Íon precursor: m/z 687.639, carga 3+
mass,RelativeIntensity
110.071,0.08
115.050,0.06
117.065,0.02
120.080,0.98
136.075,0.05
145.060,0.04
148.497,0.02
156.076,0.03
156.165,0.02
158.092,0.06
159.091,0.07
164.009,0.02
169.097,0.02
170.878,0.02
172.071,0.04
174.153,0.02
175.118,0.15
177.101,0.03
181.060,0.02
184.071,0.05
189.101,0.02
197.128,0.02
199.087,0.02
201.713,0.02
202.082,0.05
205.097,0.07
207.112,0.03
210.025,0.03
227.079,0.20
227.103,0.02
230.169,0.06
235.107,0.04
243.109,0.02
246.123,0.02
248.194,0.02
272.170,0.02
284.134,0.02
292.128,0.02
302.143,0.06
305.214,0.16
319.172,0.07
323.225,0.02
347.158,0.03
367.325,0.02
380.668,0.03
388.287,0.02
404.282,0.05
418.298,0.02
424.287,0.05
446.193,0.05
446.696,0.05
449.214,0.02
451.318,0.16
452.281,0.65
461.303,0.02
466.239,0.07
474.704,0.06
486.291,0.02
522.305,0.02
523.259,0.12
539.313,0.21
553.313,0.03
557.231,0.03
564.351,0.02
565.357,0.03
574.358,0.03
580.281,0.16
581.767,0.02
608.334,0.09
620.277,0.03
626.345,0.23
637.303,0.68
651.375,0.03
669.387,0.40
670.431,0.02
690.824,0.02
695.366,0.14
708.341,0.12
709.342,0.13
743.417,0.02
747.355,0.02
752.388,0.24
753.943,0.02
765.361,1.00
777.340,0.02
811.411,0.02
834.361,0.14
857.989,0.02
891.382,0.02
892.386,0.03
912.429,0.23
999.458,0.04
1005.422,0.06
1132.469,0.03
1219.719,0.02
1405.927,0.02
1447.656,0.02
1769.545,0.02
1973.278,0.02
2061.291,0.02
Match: [TMTpro]-FSSC[Trioxidation]GGGGGSFGAGGGFGSR
Est. probability: 0.90
Mods: a TMTpro tag on the N-terminus and trioxidation on C4
Chemical formula: C79[13C]7H126N24[15N]2O31S
Explained intensity: 68%
Residues the ladder does not order: G18-S19
Fragment annotation: GG internal 115.05, GS-28 internal 117.07, F immonium 120.08, GS internal 145.06, y1-17 158.09, GGG internal 172.07, y1 175.12, FG-28 internal 177.10, GGS-18 internal 184.07, GGS internal 202.08, FG internal 205.10, SF-28 internal 207.11, SF internal 235.11, GAGG internal 243.11, GSF internal 292.13, y3-17 302.14, whole tag 305.21, y3 319.17, a1 424.29, y4-17 449.21, b1 452.28, y4 466.24, y5 523.26, b2 539.31, y6 580.28, b3-18 608.33, y7-17 620.28, b3 626.35, y7 637.30, y8 708.34, y9-18 747.36, y9 765.36, b4 777.34, b5 834.36, b6 891.38, y10 912.43, y11 999.46, b8 1005.42

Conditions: Species: Rattus norvegicus. Protein cleavage by trypsin. The experiment used Orbitrap Exploris 480 as its mass spectrometer. Multiply charged fragments may be listed at their singly charged m/z, since the data were charge-deconvoluted.